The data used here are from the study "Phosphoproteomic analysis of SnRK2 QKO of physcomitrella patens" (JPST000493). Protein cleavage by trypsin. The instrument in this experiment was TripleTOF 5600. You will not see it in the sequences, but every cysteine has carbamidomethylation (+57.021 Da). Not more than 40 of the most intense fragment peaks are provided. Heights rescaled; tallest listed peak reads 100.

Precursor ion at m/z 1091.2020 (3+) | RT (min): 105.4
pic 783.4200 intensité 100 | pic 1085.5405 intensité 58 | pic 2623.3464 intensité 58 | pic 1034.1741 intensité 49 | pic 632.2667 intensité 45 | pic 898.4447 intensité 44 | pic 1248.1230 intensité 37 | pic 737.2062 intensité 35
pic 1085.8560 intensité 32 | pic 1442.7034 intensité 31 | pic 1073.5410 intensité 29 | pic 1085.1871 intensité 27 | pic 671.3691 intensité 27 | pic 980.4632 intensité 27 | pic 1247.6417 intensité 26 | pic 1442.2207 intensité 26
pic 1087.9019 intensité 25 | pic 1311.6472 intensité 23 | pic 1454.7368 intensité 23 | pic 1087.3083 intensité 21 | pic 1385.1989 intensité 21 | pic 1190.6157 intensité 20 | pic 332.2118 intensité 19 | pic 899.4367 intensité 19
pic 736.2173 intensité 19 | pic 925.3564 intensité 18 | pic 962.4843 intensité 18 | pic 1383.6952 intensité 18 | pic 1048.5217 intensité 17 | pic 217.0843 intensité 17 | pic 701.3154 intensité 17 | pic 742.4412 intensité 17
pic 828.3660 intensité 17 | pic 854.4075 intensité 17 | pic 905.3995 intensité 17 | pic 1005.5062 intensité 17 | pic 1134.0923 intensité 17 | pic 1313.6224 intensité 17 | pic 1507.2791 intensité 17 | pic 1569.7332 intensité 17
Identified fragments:
* 783.4200 = y6
* 898.4447 = y7 +N[+0.9840]
* 1383.6952 = y12
* 1454.7368 = y13 +A
* 1569.7332 = y14 +D
* 962.4843 = y18^2+
* 1048.5217 = y20^2+ +AT
* 1190.6157 = y23^2+ +NAV
* 1247.6417 = y24^2+ +N
* 1311.6472 = y25^2+ +Q
* 1385.1989 = y26^2+ +F
* 1442.2207 = y28^2+ +GG
* 632.2667 = b7-18
* 1085.1871 = parent-18^3+
* 1085.5405 = parent-17^3+
* 217.0843 = internal SE
Candidates:
1) TASEGGFQNNAVATAAVLDAASVEVN[+0.9840]GRPYYK (90%)
Elemental formula: C142H219N39O50
Calculated monoisotopic mass: 3270.5793 Da
Bond coverage: 12 of 31
Neutral mass: 3270.584 Da